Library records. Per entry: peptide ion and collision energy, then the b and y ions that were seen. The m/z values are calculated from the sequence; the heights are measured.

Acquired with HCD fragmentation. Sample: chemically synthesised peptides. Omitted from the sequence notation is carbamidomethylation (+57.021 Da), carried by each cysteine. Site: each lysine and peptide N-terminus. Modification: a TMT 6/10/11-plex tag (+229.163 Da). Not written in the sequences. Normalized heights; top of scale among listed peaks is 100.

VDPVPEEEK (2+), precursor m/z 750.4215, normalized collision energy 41
329.239/22.0 (b1)
376.276/21.0 (y1)
430.732/1.0 (y5(2+))
444.266/98.0 (b2)
505.318/13.0 (y2)
541.318/17.0 (b3)
634.361/15.0 (y3)
640.387/22.0 (b4)
763.404/6.0 (y4)
860.456/100.0 (y5)
866.482/2.0 (b6)
959.525/6.0 (y6)
995.525/3.0 (b7)
1056.578/35.0 (y7)
1124.567/2.0 (b8)
1171.604/6.0 (y8)

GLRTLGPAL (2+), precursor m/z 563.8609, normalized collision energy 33
132.102/9.0 (y1)
203.139/5.0 (y2)
287.192/6.0 (b1)
300.192/62.0 (y3)
329.216/21.0 (b4(2+))
357.213/34.0 (y4)
385.758/16.0 (b5(2+))
400.276/12.0 (b2)
414.269/27.0 (b6(2+))
462.795/35.0 (b7(2+))
470.297/5.0 (y5)
498.314/100.0 (b8(2+))
556.377/6.0 (b3)
571.345/4.0 (y6)
657.424/3.0 (b4)
727.446/3.0 (y7)
770.509/4.0 (b5)
827.530/8.0 (b6)
840.530/4.0 (y8)
995.620/4.0 (b8)

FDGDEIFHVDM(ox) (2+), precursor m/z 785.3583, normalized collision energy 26
166.053/3.6 (y1)
281.080/5.4 (y2)
377.239/1.8 (b1)
380.149/8.9 (y3)
492.266/8.9 (b2)
517.208/21.4 (y4)
595.788/100.0 (b8(2+))
645.322/64.3 (b9(2+))
664.314/16.1 (b4)
702.835/73.2 (b10(2+))
777.360/12.5 (y6)
793.357/19.6 (b5)
906.441/39.3 (b6)
1053.509/73.2 (b7)
1078.451/3.6 (y9)
1190.568/12.5 (b8)
1289.636/1.8 (b9)

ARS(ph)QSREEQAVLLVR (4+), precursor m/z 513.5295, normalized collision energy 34
175.119/56.0 (y1)
229.158/9.0 (b2(2+))
250.681/6.0 (y4(2+))
274.187/16.0 (y2)
312.657/12.0 (b3(2+))
387.271/42.0 (y3)
418.533/17.0 (b8(3+))
461.219/54.0 (b9(3+))
484.898/67.0 (b10(3+))
500.355/100.0 (y4)
517.921/10.0 (b11(3+))
599.424/32.0 (y5)
627.295/17.0 (b8(2+))
650.373/13.0 (y11(2+))
670.461/20.0 (y6)
691.325/28.0 (b9(2+))
714.402/26.0 (y12(2+))
726.843/31.0 (b10(2+))
776.378/16.0 (b11(2+))

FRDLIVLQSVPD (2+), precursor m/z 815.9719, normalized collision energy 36
231.098/100.0 (y2)
330.166/3.3 (y3)
487.305/29.3 (b6(2+))
533.340/2.2 (b2)
543.847/37.0 (b7(2+))
607.877/82.6 (b8(2+))
648.367/8.7 (b3)
651.393/79.3 (b9(2+))
700.927/6.5 (b10(2+))
761.451/2.2 (b4)
874.535/8.7 (b5)
973.603/15.2 (b6)
1086.687/14.1 (b7)
1214.746/5.4 (b8)
1301.778/15.2 (b9)
1400.846/6.5 (b10)